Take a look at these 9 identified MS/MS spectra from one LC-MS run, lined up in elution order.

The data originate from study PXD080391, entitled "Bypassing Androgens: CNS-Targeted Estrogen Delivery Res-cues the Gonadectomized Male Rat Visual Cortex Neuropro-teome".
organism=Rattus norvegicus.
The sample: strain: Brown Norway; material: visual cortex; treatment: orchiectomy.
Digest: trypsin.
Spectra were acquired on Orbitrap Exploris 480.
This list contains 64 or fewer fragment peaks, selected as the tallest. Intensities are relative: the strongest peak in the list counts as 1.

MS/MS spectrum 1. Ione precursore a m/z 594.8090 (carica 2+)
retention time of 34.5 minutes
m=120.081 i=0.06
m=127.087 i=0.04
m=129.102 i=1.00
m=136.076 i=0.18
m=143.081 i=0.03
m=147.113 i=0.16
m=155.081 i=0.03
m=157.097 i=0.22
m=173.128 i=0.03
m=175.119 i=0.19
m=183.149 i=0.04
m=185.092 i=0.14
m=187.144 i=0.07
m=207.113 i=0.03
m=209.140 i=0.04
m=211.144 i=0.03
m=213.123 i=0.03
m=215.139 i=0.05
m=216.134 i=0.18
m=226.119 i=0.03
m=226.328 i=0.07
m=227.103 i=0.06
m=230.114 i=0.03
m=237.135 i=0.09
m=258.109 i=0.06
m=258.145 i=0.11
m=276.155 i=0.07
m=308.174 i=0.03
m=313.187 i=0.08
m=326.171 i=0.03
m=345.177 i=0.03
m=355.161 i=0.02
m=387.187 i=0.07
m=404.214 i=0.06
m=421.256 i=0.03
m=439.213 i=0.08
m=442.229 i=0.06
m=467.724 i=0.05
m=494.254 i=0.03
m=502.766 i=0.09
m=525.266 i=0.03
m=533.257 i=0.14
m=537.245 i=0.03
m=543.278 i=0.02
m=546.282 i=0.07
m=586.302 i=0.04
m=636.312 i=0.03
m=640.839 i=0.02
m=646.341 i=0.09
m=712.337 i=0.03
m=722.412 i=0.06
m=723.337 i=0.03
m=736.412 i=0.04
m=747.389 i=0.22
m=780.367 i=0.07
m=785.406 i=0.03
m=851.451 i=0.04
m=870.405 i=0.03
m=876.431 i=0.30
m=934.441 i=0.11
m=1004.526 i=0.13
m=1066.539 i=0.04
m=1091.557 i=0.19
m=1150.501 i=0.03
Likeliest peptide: KQWRGEQEK (confidence 90%)
Formula: C51H81N17O16
Theoretical neutral mass: 1187.6047 Da
Share of listed intensity explained: 30%
Neutral mass: 1187.603 Da
Identified fragments: y1 at 147.113 | y2 at 276.155 | y3 at 404.214 | y4 at 533.257 | b6 at 785.406 | y1-H2O at 129.102 | y2-H2O at 258.145 | y3-NH3 at 387.187 | parent-NH3²⁺ at 586.302
Probable co-eluting peptide: VGVGPGSVC[Carbamidomethyl]TTR, charge 2, m/z 595.30; its peaks: b2 at 157.097 | y1 at 175.119 | b4 at 313.187 | y4 at 537.245 | y5 at 636.312 | y7 at 780.367 | y9 at 934.441

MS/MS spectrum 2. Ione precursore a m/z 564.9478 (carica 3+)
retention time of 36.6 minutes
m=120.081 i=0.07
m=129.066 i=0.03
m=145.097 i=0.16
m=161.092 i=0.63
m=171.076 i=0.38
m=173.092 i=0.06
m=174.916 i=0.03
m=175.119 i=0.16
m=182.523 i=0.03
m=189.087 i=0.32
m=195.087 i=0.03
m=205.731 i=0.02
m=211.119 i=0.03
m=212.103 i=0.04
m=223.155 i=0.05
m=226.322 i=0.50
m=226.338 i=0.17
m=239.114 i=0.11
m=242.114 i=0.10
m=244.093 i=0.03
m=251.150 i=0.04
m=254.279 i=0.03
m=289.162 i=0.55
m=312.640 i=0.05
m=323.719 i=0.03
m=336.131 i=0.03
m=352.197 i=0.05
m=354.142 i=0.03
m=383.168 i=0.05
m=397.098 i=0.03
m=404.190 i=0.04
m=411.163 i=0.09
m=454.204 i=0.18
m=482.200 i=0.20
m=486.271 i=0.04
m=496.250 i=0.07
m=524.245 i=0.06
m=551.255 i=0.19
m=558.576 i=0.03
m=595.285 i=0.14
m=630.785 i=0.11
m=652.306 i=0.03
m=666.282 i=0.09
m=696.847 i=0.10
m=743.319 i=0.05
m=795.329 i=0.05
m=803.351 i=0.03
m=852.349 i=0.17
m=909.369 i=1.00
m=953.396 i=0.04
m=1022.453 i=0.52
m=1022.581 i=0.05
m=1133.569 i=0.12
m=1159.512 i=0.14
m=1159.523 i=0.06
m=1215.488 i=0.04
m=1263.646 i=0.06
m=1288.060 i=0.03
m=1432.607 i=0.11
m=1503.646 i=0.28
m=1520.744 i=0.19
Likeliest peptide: ATGAEEYAQQDVVRR (confidence 90%)
Formula: C70H113N23O26
Theoretical neutral mass: 1691.8227 Da
Share of listed intensity explained: 10%
Neutral mass: 1691.822 Da
Identified fragments: y1 at 175.119 | y8²⁺ at 486.271 | y10 at 1263.646 | y11²⁺ at 696.847 | y13 at 1520.744 | b2 at 173.092 | b3-H2O at 212.103 | a2 at 145.097

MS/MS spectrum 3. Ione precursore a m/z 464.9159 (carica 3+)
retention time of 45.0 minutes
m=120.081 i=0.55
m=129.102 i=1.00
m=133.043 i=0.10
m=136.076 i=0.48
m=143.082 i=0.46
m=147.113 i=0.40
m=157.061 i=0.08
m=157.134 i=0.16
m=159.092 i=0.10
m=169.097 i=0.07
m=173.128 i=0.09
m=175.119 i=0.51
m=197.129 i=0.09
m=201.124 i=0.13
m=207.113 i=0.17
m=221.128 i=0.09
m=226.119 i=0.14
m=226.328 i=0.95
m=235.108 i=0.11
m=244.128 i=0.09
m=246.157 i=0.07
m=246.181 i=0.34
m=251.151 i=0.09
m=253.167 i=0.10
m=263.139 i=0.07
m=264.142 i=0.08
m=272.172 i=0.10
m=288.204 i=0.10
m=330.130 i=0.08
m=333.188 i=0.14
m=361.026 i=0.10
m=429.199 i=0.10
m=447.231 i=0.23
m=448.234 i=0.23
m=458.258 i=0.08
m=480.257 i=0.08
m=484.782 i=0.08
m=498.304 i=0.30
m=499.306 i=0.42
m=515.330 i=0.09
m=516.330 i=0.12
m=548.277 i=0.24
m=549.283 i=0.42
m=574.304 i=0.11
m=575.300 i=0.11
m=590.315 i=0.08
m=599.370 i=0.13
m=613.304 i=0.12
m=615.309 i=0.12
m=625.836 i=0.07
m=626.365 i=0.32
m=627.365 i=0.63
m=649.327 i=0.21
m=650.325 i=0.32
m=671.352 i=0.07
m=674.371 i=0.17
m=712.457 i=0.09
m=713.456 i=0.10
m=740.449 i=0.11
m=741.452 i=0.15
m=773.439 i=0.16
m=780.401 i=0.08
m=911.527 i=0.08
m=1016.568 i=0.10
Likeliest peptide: AAAYDKVVDVDVK (confidence 99%)
Formula: C62H101N15O21
Theoretical neutral mass: 1391.7296 Da
Share of listed intensity explained: 27%
Neutral mass: 1391.726 Da
Identified fragments: y1 at 147.113 | y2 at 246.181 | y5 at 575.300 | y6 at 674.371 | y7 at 773.439 | y9 at 1016.568 | y10²⁺ at 590.315 | y11²⁺ at 625.836 | b2 at 143.082 | y1-H2O at 129.102 | b12-NH3²⁺ at 615.309 | immonium Y at 136.076

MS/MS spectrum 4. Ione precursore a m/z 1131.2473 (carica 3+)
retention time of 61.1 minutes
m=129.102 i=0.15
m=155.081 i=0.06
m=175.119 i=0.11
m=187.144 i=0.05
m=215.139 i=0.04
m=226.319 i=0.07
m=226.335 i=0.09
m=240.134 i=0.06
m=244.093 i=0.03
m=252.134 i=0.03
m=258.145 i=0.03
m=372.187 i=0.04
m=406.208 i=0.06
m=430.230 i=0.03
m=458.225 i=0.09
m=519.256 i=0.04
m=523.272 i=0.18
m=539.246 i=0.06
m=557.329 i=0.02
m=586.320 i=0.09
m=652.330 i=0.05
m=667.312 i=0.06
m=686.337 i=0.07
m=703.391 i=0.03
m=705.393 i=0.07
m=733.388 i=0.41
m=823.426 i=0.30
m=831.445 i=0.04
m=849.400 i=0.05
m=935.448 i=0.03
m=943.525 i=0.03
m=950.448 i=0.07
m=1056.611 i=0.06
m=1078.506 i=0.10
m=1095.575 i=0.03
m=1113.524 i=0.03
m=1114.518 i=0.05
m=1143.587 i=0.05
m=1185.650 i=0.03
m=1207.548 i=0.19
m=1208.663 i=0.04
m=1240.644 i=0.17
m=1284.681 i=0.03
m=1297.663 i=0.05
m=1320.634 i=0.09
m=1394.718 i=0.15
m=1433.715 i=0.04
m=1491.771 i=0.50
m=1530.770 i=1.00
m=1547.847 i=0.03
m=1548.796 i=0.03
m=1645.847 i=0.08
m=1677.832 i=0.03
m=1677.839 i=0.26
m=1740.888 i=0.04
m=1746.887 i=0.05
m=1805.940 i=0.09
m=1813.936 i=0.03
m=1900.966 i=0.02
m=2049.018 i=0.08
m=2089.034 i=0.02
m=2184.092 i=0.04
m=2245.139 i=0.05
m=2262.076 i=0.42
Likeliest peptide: EKVVTPPAASDIPADSPAPGPPGPPGSAGPPGPPGPR (confidence 90%)
Formula: C151H235N41O48
Theoretical neutral mass: 3390.7208 Da
Share of listed intensity explained: 47%
Neutral mass: 3390.720 Da
Identified fragments: y1 at 175.119 | y9 at 831.445 | y13 at 1143.587 | y14 at 1240.644 | y15 at 1297.663 | y16 at 1394.718 | y18 at 1548.796 | y19 at 1645.847 | y19²⁺ at 823.426 | y21 at 1813.936 | y25 at 2184.092 | b2 at 258.145 | b5 at 557.329 | b11 at 1095.575 | b12 at 1208.663 | b15 at 1491.771 | b18 at 1746.887 | b20 at 1900.966 | y18-H2O at 1530.770 | b2-H2O at 240.134 | internal PG at 155.081 | internal PGP at 252.134 | internal PGPPG at 406.208 | internal PPAASD at 539.246
Probable co-eluting peptide: TLGGEKFPLIEQTYYPNHR, charge 2, m/z 1132.08; its peaks: b2 at 215.139 | b5 at 458.225 | y4 at 523.272 | b6 at 586.320 | y5 at 686.337 | b7 at 733.388 | y6 at 849.400 | b9 at 943.525 | y7 at 950.448 | b10 at 1056.611 | y8 at 1078.506 | b11 at 1185.650 | y9 at 1207.548 | y10 at 1320.634 | y11 at 1433.715 | y13 at 1677.839 | b15 at 1740.888 | y14 at 1805.940 | y17 at 2049.018 | b18 at 2089.034

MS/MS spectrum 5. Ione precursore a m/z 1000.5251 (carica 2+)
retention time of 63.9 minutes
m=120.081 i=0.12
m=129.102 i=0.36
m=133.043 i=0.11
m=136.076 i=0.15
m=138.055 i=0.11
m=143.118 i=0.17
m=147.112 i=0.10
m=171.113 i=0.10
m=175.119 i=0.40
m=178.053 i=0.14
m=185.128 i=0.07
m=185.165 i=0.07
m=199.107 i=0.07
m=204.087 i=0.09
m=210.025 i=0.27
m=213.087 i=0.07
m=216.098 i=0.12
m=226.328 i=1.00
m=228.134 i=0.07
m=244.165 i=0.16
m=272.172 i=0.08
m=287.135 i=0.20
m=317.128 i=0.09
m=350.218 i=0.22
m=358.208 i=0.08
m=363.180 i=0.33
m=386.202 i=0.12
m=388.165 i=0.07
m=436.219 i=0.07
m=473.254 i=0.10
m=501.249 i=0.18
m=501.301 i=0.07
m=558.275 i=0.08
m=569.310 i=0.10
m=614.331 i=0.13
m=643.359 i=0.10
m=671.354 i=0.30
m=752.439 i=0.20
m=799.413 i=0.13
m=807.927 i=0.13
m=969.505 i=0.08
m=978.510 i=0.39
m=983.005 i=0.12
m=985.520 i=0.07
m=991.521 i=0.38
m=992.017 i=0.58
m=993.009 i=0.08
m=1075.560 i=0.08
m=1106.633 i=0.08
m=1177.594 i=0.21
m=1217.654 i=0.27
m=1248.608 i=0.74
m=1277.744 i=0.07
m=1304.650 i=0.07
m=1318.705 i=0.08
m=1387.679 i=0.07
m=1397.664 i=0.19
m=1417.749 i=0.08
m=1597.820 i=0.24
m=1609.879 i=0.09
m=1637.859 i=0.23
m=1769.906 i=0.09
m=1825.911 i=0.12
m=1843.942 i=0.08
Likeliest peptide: AVSGAPLRPGTVLGTMEMGR (confidence 90%)
Formula: C84H146N26O26S2
Theoretical neutral mass: 1999.0343 Da
Share of listed intensity explained: 39%
Neutral mass: 1999.036 Da
Identified fragments: y1 at 175.119 | y3 at 363.180 | y12 at 1248.608 | y15²⁺ at 807.927 | b2 at 171.113 | b5 at 386.202 | b8 at 752.439 | b12 at 1106.633 | b17 at 1637.859 | b19 at 1825.911 | y13-NH3 at 1387.679 | y15-NH3 at 1597.820 | y15-NH3²⁺ at 799.413 | a2 at 143.118 | a5 at 358.208 | a17 at 1609.879 | parent-H2O²⁺ at 991.521 | parent-NH3²⁺ at 992.017 | internal SGA at 216.098

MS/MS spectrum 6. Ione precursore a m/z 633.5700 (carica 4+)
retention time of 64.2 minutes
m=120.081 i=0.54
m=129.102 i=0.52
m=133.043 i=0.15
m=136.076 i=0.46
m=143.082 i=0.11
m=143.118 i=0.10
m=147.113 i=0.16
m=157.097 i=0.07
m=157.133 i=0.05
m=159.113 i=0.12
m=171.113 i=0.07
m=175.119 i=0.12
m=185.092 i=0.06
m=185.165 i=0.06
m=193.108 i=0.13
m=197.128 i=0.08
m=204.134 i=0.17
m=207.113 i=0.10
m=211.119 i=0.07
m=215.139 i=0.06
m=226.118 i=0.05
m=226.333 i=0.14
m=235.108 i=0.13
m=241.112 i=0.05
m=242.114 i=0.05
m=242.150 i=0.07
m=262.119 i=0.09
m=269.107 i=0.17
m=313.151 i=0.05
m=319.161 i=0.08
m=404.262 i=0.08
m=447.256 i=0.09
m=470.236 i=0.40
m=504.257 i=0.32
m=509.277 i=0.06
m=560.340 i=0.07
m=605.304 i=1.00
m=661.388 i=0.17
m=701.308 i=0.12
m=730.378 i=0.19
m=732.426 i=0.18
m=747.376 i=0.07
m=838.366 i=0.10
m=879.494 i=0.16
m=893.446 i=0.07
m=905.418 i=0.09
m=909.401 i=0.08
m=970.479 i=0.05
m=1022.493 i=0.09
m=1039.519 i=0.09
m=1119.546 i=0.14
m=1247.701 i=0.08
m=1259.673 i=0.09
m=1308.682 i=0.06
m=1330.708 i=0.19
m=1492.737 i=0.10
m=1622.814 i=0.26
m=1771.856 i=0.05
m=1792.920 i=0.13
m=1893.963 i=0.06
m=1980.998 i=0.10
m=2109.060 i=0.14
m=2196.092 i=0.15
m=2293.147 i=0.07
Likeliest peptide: HMGLFDHAAKIEAAC[Carbamidomethyl]FATIKDGK (confidence 99%)
Formula: C112H175N31O32S2
Theoretical neutral mass: 2530.2461 Da
Share of listed intensity explained: 35%
Neutral mass: 2530.251 Da
Identified fragments: y1 at 147.113 | y2 at 204.134 | y3 at 319.161 | y4 at 447.256 | y5 at 560.340 | y6 at 661.388 | y7 at 732.426 | y8 at 879.494 | y9 at 1039.519 | b2 at 269.107 | b6 at 701.308 | b7 at 838.366 | b8 at 909.401 | b14 at 1492.737 | y1-H2O at 129.102 | y9-NH3 at 1022.493 | b20-NH3 at 2196.092 | a2 at 241.112 | immonium F at 120.081 | immonium C(cam) at 133.043
Probable co-eluting peptide: AAVPSGASTGIYEALELRDNDKTR, charge 4, m/z 634.33; its peaks: b2 at 143.082 | y1 at 175.119 | b3 at 242.150 | y3 at 404.262 | y10 at 1259.673 | y11 at 1330.708 | y13 at 1622.814 | y15 at 1792.920 | y16 at 1893.963 | y17 at 1980.998 | y19 at 2109.060 | y21 at 2293.147

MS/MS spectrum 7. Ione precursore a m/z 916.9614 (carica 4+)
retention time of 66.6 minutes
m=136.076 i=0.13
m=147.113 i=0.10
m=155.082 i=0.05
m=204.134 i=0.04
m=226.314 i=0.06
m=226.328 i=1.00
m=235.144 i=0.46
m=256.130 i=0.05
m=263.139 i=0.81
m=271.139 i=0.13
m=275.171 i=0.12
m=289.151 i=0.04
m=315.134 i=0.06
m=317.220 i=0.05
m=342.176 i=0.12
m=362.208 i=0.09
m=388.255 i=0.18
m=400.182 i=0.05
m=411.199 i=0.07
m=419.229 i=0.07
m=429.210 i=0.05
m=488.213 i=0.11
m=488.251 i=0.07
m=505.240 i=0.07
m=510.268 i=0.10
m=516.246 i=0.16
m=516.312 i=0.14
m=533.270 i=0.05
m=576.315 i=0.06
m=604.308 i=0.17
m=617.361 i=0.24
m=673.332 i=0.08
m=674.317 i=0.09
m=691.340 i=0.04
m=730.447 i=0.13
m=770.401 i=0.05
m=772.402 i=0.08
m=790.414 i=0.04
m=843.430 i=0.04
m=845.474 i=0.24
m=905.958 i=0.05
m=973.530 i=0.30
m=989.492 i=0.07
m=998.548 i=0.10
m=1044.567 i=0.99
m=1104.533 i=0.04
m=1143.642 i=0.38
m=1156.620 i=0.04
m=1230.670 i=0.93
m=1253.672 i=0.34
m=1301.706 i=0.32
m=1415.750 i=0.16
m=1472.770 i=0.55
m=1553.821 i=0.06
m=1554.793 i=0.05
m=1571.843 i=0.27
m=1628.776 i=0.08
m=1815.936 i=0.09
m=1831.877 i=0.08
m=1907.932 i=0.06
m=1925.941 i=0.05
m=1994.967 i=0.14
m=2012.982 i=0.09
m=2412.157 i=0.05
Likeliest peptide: EGSPLKEESLAREDSPLSSPSSQPGTPDEQLVLGK (confidence 90%)
Formula: C155H254N42O60
Theoretical neutral mass: 3663.8115 Da
Share of listed intensity explained: 10%
Neutral mass: 3663.816 Da
Identified fragments: y1 at 147.113 | y2 at 204.134 | y3 at 317.220 | y9 at 998.548 | y11 at 1156.620 | y12 at 1253.672 | b15 at 1628.776 | b18 at 1925.941 | b19 at 2012.982 | b23 at 2412.157 | b18-H2O at 1907.932 | b19-H2O at 1994.967
Probable co-eluting peptide: VYVGNASVAQDITQLQK, charge 2, m/z 917.49; its peaks: b2 at 263.139 | y2 at 275.171 | b3 at 362.208 | y3 at 388.255 | b4 at 419.229 | y4 at 516.312 | b5 at 533.270 | b6 at 604.308 | y5 at 617.361 | b7 at 691.340 | y6 at 730.447 | b8 at 790.414 | y7 at 845.474 | y8 at 973.530 | y9 at 1044.567 | b11 at 1104.533 | y10 at 1143.642 | y11 at 1230.670 | y12 at 1301.706 | y13 at 1415.750 | y14 at 1472.770 | y15 at 1571.843

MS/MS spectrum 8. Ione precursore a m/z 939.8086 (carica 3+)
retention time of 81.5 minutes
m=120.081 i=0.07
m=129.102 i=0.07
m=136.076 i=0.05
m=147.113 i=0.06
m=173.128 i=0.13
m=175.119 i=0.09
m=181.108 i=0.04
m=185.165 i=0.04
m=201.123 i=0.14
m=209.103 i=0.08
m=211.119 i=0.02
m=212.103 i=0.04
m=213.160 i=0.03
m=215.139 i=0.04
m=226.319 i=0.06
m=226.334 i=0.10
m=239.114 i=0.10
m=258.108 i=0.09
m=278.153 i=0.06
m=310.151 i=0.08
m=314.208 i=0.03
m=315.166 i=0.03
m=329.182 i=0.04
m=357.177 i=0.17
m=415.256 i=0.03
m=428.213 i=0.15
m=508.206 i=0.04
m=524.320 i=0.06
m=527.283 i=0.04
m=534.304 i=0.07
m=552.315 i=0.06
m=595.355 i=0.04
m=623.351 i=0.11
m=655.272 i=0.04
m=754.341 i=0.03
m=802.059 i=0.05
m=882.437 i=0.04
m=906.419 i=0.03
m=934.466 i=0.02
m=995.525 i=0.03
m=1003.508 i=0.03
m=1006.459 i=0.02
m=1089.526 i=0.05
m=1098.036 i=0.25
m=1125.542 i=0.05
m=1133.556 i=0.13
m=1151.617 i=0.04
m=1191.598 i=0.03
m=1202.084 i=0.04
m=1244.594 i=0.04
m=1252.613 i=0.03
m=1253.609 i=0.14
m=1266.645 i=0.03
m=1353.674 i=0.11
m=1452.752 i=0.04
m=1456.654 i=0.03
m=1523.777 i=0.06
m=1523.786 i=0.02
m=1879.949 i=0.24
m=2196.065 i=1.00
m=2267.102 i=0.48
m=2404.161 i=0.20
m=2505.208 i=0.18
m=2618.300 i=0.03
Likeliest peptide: SLITHAPNLENIELYWNSYNNRR (confidence 90%)
Formula: C125H189N37O38
Theoretical neutral mass: 2816.3994 Da
Share of listed intensity explained: 27%
Neutral mass: 2816.404 Da
Identified fragments: y1 at 175.119 | y17²⁺ at 1098.036 | y18²⁺ at 1133.556 | y19²⁺ at 1202.084 | y20²⁺ at 1252.613 | b2 at 201.123 | b3 at 314.208 | b4 at 415.256 | b5 at 552.315 | b6 at 623.351 | y7-NH3 at 906.419 | y17-NH3²⁺ at 1089.526 | b5-H2O at 534.304 | a2 at 173.128 | a5 at 524.320 | a6 at 595.355 | internal THA at 310.151 | internal NLE at 357.177 | immonium Y at 136.076

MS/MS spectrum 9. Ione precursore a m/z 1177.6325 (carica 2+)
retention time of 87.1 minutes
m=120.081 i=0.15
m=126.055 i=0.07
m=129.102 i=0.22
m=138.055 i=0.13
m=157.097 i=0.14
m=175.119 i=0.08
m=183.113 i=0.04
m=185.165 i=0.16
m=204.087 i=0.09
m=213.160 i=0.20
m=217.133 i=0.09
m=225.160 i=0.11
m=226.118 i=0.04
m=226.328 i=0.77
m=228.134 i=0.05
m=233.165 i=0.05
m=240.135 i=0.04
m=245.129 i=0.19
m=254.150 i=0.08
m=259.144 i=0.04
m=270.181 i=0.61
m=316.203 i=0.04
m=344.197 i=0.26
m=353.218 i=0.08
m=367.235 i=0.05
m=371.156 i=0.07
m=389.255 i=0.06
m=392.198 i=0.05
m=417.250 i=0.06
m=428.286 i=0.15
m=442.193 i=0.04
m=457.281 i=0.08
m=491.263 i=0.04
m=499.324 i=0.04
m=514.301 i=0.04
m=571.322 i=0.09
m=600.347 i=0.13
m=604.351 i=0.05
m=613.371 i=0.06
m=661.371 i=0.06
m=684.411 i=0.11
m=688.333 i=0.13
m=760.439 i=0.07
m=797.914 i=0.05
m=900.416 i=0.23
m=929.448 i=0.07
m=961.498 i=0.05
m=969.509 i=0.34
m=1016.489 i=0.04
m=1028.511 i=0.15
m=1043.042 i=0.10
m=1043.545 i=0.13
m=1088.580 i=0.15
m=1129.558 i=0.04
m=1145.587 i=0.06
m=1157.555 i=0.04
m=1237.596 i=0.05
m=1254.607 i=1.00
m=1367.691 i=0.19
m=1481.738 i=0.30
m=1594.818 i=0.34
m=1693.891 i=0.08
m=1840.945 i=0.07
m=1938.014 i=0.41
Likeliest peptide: GVLFPFVLNLPEKPDRGEQGAA (confidence 99%)
Formula: C108H168N28O31
Theoretical neutral mass: 2353.2430 Da
Share of listed intensity explained: 72%
Neutral mass: 2353.250 Da
Identified fragments: y7 at 688.333 | y9 at 900.416 | y10 at 1028.511 | y11 at 1157.555 | y12 at 1254.607 | y13 at 1367.691 | y14 at 1481.738 | y15 at 1594.818 | y15²⁺ at 797.914 | y16 at 1693.891 | y17 at 1840.945 | y18 at 1938.014 | y18²⁺ at 969.509 | y19²⁺ at 1043.042 | b2 at 157.097 | b3 at 270.181 | b4 at 417.250 | b5 at 514.301 | b6 at 661.371 | b7 at 760.439 | b20-H2O²⁺ at 1088.580 | a2 at 129.102 | a4 at 389.255 | internal VL-CO at 185.165 | internal VL at 213.160 | internal FP-CO at 217.133 | internal LN at 228.134 | internal FP at 245.129 | internal PFV at 344.197 | internal FPF at 392.198 | internal VLFP at 457.281 | internal FPFV at 491.263 | internal PFVLN at 571.322 | internal PFVLNL at 684.411 | immonium F at 120.081 | y19²⁺+i at 1043.545